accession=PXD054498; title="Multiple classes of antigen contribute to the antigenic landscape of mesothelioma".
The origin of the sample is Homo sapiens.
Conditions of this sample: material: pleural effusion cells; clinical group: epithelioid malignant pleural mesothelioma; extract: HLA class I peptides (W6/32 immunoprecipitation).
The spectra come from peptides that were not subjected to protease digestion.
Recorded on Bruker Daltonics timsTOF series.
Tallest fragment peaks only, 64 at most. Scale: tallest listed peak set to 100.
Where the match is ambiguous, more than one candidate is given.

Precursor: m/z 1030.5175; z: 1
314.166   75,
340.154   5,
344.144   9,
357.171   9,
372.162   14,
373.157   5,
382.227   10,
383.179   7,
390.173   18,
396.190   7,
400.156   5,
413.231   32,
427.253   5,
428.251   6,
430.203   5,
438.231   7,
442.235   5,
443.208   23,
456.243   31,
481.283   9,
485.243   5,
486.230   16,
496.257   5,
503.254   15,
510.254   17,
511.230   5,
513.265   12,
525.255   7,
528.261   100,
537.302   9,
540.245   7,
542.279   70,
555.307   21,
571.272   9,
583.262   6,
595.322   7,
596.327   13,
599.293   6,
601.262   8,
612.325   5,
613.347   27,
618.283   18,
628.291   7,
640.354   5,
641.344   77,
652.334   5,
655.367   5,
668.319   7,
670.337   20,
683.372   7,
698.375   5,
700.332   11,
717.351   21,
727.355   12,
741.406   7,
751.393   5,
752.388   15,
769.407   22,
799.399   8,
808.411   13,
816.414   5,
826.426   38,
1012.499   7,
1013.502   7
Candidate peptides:
- DVVVDLQGW - high
Formula: C47H71N11O15
Calculated mass: 1029.5131 Da
Error: -2.8 ppm
Explained intensity: 63%
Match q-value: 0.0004
Protein: Alpha-protein kinase 1 (ALPK1, Q96QP1)
Location: 1173-1181
Observed mass: 1029.510 Da
Ion assignments:
- 314.17: b3
- 357.17: DLQ internal
- 372.16: y3-18
- 390.17: y3
- 413.23: b4
- 427.25: VVDL internal
- 456.24: VDLQ internal
- 485.24: y4-18
- 486.23: y4-17
- 503.25: y4
- 510.25: b5-18
- 528.26: b5
- 601.26: y5-17
- 613.35: a6
- 618.28: y5
- 641.34: b6
- 700.33: y6-17
- 717.35: y6
- 741.41: a7
- 751.39: b7-18
- 752.39: b7-17
- 769.41: b7
- 799.40: y7-17
- 808.41: b8-18
- 816.41: y7
- 826.43: b8
- 1012.50: p-18
- 1013.50: p-17